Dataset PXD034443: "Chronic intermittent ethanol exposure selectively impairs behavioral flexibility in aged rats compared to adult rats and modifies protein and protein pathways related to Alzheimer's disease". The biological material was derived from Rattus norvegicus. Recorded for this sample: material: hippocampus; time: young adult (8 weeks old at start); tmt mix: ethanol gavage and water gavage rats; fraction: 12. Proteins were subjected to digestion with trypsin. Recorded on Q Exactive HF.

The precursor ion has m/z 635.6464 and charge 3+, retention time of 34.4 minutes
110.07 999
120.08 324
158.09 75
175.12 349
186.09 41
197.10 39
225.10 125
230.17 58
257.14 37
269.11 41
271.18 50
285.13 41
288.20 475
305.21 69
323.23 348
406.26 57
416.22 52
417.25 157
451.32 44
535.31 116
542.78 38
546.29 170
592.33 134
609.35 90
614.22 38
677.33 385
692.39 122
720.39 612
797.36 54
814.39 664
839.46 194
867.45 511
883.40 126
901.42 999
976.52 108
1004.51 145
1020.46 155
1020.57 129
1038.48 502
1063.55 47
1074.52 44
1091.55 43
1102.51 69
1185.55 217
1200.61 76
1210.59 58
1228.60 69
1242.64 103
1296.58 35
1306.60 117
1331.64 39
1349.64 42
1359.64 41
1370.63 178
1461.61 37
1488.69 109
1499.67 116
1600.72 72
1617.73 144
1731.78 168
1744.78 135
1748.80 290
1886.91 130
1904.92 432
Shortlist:
#1 (+304.21)-TEGQFHSHMEELR: almost certain
PTMs: a TMTpro tag on the N-terminus
Molecular formula: C75[13C]7H126N22[15N]2O26S
Calculated monoisotopic mass: 1903.9171 Da
Mass error: +0.1 ppm
Cleavages seen: 12 of 12
Residues whose order the peaks leave open: none
Explained peaks: 175.12 is y1 | 288.20 is y2 | 417.25 is y3 | 546.29 is y4 | 677.33 is y5 | 814.39 is y6 | 901.42 is y7 | 1038.48 is y8 | 1185.55 is y9 | 1370.63 is y11 | 1499.67 is y12 | 406.26 is b1 | 535.31 is b2 | 592.33 is b3 | 720.39 is b4 | 867.45 is b5 | 1004.51 is b6 | 1091.55 is b7 | 1228.60 is b8 | 1359.64 is b9 | 1488.69 is b10 | 1617.73 is b11 | 158.09 is y1-NH3 | 271.18 is y2-NH3 | 797.36 is y6-NH3 | 883.40 is y7-H2O | 1020.46 is y8-H2O | 1296.58 is y10-NH3 | 1074.52 is b7-NH3 | 1210.59 is b8-H2O | 1600.72 is b11-NH3 | 692.39 is a4 | 839.46 is a5 | 976.52 is a6 | 1063.55 is a7 | 1200.61 is a8 | 1331.64 is a9 | 1904.92 is parent | 186.09 is internal GQ | 197.10 is internal HS-CO | 225.10 is internal HS | 257.14 is internal FH-CO | 269.11 is internal HM | 285.13 is internal FH | 110.07 is Imm-H | 120.08 is Imm-F | 305.21 is tag ion